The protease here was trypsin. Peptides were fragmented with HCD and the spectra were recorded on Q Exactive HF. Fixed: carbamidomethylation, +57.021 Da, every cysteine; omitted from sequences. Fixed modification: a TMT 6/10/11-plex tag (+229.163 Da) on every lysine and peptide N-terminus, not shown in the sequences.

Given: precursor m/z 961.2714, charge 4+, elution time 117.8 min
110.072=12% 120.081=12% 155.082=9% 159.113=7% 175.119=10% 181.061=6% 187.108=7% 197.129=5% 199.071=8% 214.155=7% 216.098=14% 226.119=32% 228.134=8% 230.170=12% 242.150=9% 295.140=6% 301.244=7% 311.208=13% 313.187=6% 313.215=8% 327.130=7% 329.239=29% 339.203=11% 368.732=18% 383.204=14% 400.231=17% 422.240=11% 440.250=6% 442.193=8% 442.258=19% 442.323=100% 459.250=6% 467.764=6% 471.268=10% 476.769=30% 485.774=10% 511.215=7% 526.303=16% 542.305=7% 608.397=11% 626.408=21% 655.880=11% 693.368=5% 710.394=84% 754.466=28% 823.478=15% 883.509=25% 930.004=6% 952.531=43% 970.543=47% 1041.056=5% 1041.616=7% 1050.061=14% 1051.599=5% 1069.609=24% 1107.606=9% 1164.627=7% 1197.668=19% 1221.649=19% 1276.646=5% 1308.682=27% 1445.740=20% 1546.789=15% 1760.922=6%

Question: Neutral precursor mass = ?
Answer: Taking the proton mass 1.00728 off the m/z and then multiplying by 4 gives 3841.056 Da.

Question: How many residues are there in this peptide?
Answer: It contains 35 residues.

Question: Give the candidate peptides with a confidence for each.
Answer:
- VIPSQESVQLASQFPGAITLTHSGGHFIPAAAPQR, 99%

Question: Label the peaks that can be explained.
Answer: 442.323 = b2, 710.394 = y7, 970.543 = b7, 952.531 = b7-18, 226.119 = internal PQ, 329.239 = b1, 754.466 = b5, 1308.682 = y13, 883.509 = b6, 1069.609 = b8, 626.408 = b4, 1445.740 = y14, 1221.649 = y12, 1197.668 = b9, 400.231 = y3, 1546.789 = y15, 823.478 = y8, 216.098 = internal SQ, 1050.061 = y21^2, 383.204 = y3-17, 230.170 = intact tag, 120.081 = immonium F, 110.072 = immonium H, 608.397 = b4-18, 339.203 = internal PGAI, 175.119 = y1, 471.268 = y4, 485.774 = y9^2, 155.082 = internal PG, 1107.606 = y10, 242.150 = internal QL, 442.193 = internal PSQE, 228.134 = internal VQ, 1164.627 = y11, 159.113 = internal SV-28, 214.155 = internal QL-28, 301.244 = a1, 187.108 = internal SV, 1041.616 = a8, 542.305 = y5, 440.250 = internal PGAIT, 1760.922 = y17, 313.187 = internal QLA, 1051.599 = b8-18, 1041.056 = y21-18^2, 693.368 = y7-17

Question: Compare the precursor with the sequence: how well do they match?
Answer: Theoretical m/z 961.2692; mass error +2.3 ppm.

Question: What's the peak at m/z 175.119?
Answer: Peak at m/z 175.119, assigned y1: the last residue (R), charge 1+.

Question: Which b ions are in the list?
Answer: b1, b2, b4, b5, b6, b7, b8 and b9.